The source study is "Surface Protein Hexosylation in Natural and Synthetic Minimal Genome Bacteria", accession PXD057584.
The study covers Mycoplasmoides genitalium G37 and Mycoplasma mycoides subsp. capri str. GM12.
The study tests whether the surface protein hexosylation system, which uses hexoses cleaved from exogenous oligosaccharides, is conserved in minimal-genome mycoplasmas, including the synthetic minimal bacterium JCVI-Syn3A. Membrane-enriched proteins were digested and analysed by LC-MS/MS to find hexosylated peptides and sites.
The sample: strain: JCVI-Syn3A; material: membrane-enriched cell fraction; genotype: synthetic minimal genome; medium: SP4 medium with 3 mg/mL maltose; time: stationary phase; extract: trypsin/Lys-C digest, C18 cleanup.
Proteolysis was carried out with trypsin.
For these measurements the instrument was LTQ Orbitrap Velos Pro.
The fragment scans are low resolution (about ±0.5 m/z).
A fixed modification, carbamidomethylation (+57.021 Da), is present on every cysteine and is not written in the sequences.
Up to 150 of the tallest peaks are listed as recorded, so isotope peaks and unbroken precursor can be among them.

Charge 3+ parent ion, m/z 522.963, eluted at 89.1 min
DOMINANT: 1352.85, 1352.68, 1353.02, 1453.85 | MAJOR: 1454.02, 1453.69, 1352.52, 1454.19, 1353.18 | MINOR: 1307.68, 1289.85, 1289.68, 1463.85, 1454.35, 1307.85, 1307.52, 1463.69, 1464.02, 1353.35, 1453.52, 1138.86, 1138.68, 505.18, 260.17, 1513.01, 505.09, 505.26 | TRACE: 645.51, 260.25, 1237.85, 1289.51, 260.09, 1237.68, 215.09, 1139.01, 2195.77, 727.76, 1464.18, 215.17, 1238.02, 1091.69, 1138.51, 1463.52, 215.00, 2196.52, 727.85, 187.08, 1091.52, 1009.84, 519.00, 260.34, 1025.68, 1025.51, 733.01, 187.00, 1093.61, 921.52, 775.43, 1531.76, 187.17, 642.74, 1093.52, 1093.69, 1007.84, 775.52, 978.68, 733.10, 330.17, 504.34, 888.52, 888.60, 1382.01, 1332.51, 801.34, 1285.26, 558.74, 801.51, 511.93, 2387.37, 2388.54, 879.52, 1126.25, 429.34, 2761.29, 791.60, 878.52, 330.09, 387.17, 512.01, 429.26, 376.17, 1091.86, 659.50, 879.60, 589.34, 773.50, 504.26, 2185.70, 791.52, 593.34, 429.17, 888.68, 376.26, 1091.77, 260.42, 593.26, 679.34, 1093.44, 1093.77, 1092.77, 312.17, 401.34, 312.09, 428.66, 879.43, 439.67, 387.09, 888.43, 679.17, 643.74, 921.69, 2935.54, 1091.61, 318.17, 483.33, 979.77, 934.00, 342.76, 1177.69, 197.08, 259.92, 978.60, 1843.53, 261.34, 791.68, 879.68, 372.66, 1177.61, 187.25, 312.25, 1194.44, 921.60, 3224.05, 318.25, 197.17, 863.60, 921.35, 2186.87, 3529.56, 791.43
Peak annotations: 260.17 = y2, 1138.86 = y10, 1237.85 = y11, 1352.85 = y12, 1453.85 = y13, 727.76 = y13++, 215.09 = b2, 1091.69 = b10, 1307.68 = b12, 1289.85 = b12-H2O, 645.51 = b12-H2O++
Call: ITDVLHLEGLTDIK
Chance of being right: 99%
Alternatives: none close
PTMs: none
Chemical formula: C70H119N17O23
Monoisotopic mass: 1565.8665 Da
Intensity explained: 29%
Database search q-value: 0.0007
Order not fixed by the main ion series: L5-L10, T11-D12, I13-K14